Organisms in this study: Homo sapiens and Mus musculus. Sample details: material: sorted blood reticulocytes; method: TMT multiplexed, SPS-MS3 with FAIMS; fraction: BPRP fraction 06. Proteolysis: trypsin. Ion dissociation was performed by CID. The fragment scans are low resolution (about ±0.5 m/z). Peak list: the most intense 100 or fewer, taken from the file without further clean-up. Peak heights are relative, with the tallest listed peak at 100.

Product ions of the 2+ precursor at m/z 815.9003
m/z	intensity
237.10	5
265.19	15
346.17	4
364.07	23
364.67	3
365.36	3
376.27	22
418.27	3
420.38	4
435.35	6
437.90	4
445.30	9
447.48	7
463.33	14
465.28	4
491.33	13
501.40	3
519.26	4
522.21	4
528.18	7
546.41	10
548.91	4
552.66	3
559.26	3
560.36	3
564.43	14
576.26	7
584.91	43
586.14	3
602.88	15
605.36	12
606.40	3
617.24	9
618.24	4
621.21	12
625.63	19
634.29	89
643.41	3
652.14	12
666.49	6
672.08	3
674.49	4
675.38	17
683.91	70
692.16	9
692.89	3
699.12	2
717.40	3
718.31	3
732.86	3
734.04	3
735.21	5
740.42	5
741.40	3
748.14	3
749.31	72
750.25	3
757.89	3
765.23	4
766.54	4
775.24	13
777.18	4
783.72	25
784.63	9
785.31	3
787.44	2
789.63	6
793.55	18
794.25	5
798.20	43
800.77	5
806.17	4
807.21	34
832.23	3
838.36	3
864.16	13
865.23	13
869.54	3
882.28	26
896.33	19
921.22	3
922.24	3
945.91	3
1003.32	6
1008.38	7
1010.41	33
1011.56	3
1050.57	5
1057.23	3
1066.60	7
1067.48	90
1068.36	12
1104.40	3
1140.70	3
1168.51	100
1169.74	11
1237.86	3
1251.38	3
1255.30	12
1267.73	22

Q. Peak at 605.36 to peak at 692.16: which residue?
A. Subtraction gives 86.80, which matches the residue mass of serine (S) (87.03).

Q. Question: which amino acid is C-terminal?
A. K, that is, lysine.

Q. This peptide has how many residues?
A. Number of residues: 13.

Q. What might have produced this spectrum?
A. TYVVTGNM[+15.9949]GSNDK[+229.1629] (0.99)

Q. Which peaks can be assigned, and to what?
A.
237.10: a2
265.19: b2
346.17: b3-H2O
364.07: b3
376.27: y1
435.35: a4
445.30: b4-H2O
463.33: b4
491.33: y2
546.41: b5-H2O
564.43: b5
584.91: y9 2+
605.36: y3
606.40: y3 M+1
621.21: b6
634.29: y10 2+
675.38: y4-NH3
683.91: y11 2+
692.16: y4
717.40: b7-H2O
718.31: b7-NH3
735.21: b7
749.31: y5
750.25: y5 M+1
807.21: p-H2O 2+
882.28: b8
896.33: y6
1008.38: b10-H2O
1010.41: y7
1011.56: y7 M+1
1067.48: y8
1068.36: y8 M+1
1168.51: y9
1255.30: b12
1267.73: y10

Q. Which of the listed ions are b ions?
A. b2, b3, b4, b5, b6, b7, b8 and b12.